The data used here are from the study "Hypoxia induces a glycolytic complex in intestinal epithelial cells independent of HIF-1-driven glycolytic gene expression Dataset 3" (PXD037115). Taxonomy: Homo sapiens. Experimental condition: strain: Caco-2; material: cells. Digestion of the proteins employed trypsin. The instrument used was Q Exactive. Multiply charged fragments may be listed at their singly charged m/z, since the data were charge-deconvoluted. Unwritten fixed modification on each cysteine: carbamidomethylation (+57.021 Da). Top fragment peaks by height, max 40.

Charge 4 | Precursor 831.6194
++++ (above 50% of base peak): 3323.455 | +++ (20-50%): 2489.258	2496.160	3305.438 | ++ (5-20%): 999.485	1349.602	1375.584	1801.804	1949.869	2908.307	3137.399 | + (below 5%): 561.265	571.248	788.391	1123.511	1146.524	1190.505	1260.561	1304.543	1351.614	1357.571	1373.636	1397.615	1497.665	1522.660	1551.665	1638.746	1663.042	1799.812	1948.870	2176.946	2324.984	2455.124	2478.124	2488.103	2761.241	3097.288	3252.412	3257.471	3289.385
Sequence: ADNNFNKEQQNAFYEILNM[Oxidation]PNLNEEQR with an aluminium ion in place of three protons (+23.958 Da); the site is not settled (prob. 40%)
Observed mass: 3322.448 Da
Assignments:
561.265 → y4
788.391 → y6
999.485 → y8
1146.524 → y9
1260.561 → y10
1373.636 → y11
2496.160 → y20
3252.412 → y26
2324.984 → b19
2478.124 → y20-H2O
3323.455 → p